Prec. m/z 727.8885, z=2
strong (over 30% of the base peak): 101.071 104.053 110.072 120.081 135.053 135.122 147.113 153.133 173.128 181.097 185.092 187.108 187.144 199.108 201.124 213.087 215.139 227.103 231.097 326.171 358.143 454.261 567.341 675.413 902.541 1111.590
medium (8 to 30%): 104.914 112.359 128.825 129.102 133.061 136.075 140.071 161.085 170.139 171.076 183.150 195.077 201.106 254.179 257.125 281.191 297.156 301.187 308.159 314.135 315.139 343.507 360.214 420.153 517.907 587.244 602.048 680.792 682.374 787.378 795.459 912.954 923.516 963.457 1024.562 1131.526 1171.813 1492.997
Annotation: 101.071: Q immonium; 135.122: y1-H2O; 153.133: y1; 213.087: b2-H2O; 231.097: b2; 254.179: y2; 326.171: b3-H2O; 454.261: y4; 567.341: y5; 682.374: y6; 795.459: y7; 923.516: y8; 1024.562: y9; 1111.590: y10
Best candidate: ETLSTQLDLAETK(+6)
Posterior probability: 99%
Alternatives: none
Error: +1.2 ppm; Explained intensity: 28%; Bond coverage: 10 of 12; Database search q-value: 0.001; Protein: Rho-associated protein kinase 1 (Rock1, P70335); Protein positions: 886-898; Measured neutral mass: 1453.762 Da

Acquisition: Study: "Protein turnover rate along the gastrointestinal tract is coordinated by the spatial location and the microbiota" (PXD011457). The origin of the sample is Mus musculus. Recorded for this sample: treatment: germ-free. Peptides were produced with trypsin as the protease. Fragmentation type: HCD.